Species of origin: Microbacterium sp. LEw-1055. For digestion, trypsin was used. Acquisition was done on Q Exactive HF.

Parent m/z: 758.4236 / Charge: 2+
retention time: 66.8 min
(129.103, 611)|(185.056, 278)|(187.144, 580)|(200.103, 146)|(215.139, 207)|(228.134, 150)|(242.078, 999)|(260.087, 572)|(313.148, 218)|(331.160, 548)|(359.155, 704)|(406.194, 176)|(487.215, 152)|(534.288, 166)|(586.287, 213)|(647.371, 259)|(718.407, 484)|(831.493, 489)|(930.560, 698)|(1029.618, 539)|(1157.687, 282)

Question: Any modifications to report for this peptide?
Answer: No reportable modification.

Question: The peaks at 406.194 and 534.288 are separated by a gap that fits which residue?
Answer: Delta = 128.094; match: lysine (K) (residue mass 128.095).

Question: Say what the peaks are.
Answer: 242.08 (b3-H2O), 359.16 (b4), 930.56 (y9), 129.10 (y1-H2O), 260.09 (b3), 331.16 (a4), 831.49 (y8), 718.41 (y7), 1157.69 (y11), 185.06 (b2-H2O), 647.37 (y6), 586.29 (b6), 406.19 (y4), 534.29 (y5), 487.22 (b5), 228.13 (int. VQ)

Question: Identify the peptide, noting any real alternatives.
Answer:
* DSGVQVVIALKDGSK | secure

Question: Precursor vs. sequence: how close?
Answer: The deviation from the calculated m/z of 758.4225 is +1.5 ppm.

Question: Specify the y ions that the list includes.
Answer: y4, y5, y6, y7, y8, y9 and y11.

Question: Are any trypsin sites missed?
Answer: 1, C-terminal to K11.

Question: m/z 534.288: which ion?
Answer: Ion y5 is the peak at m/z 534.288: the last 5 residues (KDGSK), charge 1+.